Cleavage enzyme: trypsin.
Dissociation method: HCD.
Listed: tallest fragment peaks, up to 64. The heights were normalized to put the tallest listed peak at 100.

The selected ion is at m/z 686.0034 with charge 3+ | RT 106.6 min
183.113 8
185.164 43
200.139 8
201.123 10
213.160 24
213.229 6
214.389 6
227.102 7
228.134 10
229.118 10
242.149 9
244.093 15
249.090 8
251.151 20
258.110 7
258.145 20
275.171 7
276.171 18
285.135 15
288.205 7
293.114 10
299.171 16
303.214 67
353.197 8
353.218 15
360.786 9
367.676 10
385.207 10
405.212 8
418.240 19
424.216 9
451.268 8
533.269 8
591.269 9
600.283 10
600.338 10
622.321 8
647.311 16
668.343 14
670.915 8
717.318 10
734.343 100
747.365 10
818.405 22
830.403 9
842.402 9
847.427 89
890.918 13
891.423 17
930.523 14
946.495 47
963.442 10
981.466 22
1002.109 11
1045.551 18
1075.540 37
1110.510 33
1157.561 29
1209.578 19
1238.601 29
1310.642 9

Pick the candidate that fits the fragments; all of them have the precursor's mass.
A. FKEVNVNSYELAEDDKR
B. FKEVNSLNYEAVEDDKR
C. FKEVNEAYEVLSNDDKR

C - FKEVNEAYEVLSNDDKR.

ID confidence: 99%
Marked peaks: 734.343 is y6; 847.427 is y7; 303.214 is y2; 946.495 is y8; 185.164 is internal-VL-CO; 1075.540 is y9; 1110.510 is b9; 1238.601 is y10; 213.160 is internal-VL; 981.466 is b8; 818.405 is b7; 258.145 is internal-KE; 1209.578 is b10; 418.240 is y3; 276.171 is b2; 891.423 is y15++ iso1; 647.311 is y5; 244.093 is internal-NE; 890.918 is y15++; 747.365 is b6; 717.318 is y6-NH3; 229.118 is internal-EV; 367.676 is y6++; 293.114 is internal-YE; 201.123 is internal-LS; 424.216 is y7++; 830.403 is y7-NH3; 533.269 is y4; 183.113 is internal-LS-H2O; 405.212 is b3